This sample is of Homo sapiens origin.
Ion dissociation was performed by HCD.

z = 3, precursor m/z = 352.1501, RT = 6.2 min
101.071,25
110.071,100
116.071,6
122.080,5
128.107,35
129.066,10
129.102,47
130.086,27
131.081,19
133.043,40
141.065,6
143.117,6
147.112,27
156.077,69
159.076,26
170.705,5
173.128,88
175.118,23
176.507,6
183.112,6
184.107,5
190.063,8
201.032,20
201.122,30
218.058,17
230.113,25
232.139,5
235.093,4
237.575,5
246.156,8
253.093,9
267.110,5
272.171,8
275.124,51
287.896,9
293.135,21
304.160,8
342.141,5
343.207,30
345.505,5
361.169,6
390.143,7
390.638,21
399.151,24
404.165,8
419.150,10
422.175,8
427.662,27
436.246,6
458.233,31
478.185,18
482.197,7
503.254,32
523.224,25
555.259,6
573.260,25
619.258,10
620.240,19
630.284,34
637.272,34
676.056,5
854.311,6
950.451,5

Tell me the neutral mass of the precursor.
A neutral mass of 1053.428 Da follows from (m/z − 1.00728) × 3.

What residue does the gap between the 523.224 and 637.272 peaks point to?
That is a gap of 114.048, so it matches asparagine (N) (residue mass 114.043).

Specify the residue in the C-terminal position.
Histidine, written H.

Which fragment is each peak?
156.077 y1 +H | 293.135 y2 +H | 422.175 y3 +E | 523.224 y4 +T | 637.272 y5 +N | 399.151 y6 2+ +C(+57.02) | 854.311 y7 +G | 427.662 y7 2+ | 478.185 y8 2+ +T | 201.122 b2 +VT | 275.124 y2-H2O | 404.165 y3-H2O | 619.258 y5-H2O | 620.240 y5-NH3 | 390.143 y6-H2O 2+ | 390.638 y6-NH3 2+ | 419.150 y7-NH3 2+ | 183.112 b2-H2O | 173.128 a2 | 131.081 internal TG-CO | 141.065 internal TG-H2O | 159.076 internal TG | 190.063 internal GC(+57.02)-CO | 218.058 internal GC(+57.02) | 267.110 internal EH | 482.197 internal NTEH | 110.071 immonium H | 133.043 immonium C(cam)

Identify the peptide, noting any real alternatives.
VTGC(+57.02)NTEHH
Estimated confidence: near certain